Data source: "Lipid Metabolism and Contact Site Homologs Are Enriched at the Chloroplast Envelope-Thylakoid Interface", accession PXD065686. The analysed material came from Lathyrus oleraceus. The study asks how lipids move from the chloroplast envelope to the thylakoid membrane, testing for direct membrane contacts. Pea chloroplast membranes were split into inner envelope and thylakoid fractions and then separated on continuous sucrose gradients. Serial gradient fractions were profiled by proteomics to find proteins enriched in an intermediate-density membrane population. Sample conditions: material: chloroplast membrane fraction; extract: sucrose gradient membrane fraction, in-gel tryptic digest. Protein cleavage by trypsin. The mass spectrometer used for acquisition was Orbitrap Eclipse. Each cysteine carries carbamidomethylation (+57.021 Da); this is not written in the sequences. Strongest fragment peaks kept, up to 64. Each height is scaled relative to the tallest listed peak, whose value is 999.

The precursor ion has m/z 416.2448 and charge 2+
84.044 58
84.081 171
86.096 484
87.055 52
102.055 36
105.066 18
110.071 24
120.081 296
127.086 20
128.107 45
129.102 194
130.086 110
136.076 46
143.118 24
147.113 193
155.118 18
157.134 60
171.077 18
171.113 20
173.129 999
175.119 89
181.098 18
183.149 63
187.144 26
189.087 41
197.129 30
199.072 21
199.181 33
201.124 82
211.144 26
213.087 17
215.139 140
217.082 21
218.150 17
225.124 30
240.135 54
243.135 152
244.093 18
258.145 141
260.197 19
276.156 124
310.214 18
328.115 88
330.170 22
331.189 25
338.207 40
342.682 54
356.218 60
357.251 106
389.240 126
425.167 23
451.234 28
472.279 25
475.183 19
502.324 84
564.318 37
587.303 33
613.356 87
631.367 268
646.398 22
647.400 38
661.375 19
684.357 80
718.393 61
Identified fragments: 147.113 is y1, 276.156 is y2, 389.240 is y3, 502.324 is y4, 631.367 is y5, 201.124 is b2, 330.170 is b3, 129.102 is y1-H2O, 130.086 is y1-NH3, 258.145 is y2-H2O, 613.356 is y5-H2O, 173.129 is a2, 215.139 is internal-IE-CO, 225.124 is internal-IE-H2O, 243.135 is internal-IE, 338.207 is internal-IEL-H2O, 356.218 is internal-IEL, 84.044 is imm. E-H2O, 84.081 is imm. K-NH3, 86.096 is imm. L/I, 102.055 is imm. E
Best candidate: SIELLEK
Certainty: 98%
Formula: C37H66N8O13
Matched intensity: 67%
Backbone bonds with an ion: 5 of 6
Neutral mass: 830.475 Da
Order taken from the database: S1-I2